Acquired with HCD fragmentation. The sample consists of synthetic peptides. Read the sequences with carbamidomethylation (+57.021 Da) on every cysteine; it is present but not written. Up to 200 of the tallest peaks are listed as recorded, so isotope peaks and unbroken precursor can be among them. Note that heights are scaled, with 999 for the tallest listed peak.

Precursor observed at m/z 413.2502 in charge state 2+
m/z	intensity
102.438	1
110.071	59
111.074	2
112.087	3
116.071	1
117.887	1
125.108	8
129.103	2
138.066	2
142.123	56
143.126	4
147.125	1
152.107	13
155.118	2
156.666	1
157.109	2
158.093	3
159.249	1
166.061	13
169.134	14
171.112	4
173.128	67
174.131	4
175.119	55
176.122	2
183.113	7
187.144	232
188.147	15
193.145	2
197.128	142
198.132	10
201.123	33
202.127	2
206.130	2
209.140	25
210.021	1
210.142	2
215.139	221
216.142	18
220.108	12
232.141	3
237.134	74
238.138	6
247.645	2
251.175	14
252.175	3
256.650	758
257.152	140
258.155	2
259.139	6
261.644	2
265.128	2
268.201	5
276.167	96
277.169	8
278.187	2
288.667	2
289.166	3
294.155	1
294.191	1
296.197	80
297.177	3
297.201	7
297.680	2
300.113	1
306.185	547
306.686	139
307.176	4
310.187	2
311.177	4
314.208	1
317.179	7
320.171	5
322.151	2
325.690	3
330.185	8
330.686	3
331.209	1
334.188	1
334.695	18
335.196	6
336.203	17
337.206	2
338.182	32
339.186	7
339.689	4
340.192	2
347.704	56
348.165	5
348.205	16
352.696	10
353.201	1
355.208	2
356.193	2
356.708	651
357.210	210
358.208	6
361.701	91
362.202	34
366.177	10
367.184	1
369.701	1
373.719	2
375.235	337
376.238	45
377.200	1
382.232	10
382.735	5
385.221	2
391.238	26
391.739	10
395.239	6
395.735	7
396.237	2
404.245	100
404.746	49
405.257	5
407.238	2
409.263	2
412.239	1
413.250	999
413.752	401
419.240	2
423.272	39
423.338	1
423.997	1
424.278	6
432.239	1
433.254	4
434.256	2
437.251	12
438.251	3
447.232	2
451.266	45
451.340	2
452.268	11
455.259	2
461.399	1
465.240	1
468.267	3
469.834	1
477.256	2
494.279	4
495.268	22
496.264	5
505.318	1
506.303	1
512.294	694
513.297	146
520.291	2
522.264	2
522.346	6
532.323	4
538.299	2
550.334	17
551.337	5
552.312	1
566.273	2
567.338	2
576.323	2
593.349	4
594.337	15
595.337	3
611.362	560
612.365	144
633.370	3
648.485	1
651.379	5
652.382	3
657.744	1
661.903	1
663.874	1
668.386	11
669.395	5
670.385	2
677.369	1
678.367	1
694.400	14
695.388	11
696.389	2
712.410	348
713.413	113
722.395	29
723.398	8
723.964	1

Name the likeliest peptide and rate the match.
  ITVHVTR (prob. 99%)

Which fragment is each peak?
- 110.071: imm H
- 111.074: imm H 13C
- 112.087: imm R-NH3
- 157.109: y1-H2O+
- 158.093: y1-NH3+
- 173.128: internal-TV-CO
- 174.131: internal-TV-CO 13C
- 175.119: y1+
- 176.122: y1+ 13C
- 183.113: internal-TV-H2O
- 187.144: a2+
- 188.147: a2+ 13C
- 197.128: b2-H2O+
- 198.132: b2-H2O+ 13C
- 201.123: internal-TV
- 202.127: internal-TV 13C
- 209.140: internal-VH-CO
- 210.142: internal-VH-CO 13C
- 215.139: b2+
- 216.142: b2+ 13C
- 237.134: internal-VH
- 238.138: internal-VH 13C
- 247.645: y4-H2O++
- 256.650: y4++
- 257.152: y4++ 13C
- 258.155: y2-H2O+
- 259.139: y2-NH3+
- 276.167: y2+
- 277.169: y2+ 13C
- 296.197: b3-H2O+
- 297.177: y5-H2O++
- 297.201: b3-H2O+ 13C
- 297.680: y5-H2O++ 13C
- 306.185: y5++
- 306.686: y5++ 13C
- 314.208: b3+
- 320.171: internal-TVH-H2O
- 336.203: internal-VHV
- 337.206: internal-VHV 13C
- 338.182: internal-TVH
- 339.186: internal-TVH 13C
- 340.192: internal-TVH 13C2
- 347.704: y6-H2O++
- 348.205: y6-H2O++ 13C
- 356.708: y6++
- 357.210: y6++ 13C
- 358.208: y3-NH3+
- 375.235: y3+
- 376.238: y3+ 13C
- 404.245: prec-H2O++
- 404.746: prec-H2O++ 13C
- 413.250: prec++
- 413.752: prec++ 13C
- 423.272: a4+
- 424.278: a4+ 13C
- 433.254: b4-H2O+
- 434.256: b4-H2O+ 13C
- 437.251: internal-TVHV
- 438.251: internal-TVHV 13C
- 451.266: b4+
- 452.268: b4+ 13C
- 494.279: y4-H2O+
- 495.268: y4-NH3+
- 512.294: y4+
- 513.297: y4+ 13C
- 532.323: b5-H2O+
- 550.334: b5+
- 551.337: b5+ 13C
- 593.349: y5-H2O+
- 594.337: y5-NH3+
- 595.337: y5-NH3+ 13C
- 611.362: y5+
- 612.365: y5+ 13C
- 633.370: b6-H2O+
- 651.379: b6+
- 652.382: b6+ 13C
- 694.400: y6-H2O+
- 695.388: y6-NH3+
- 696.389: y6-NH3+ 13C
- 712.410: y6+
- 713.413: y6+ 13C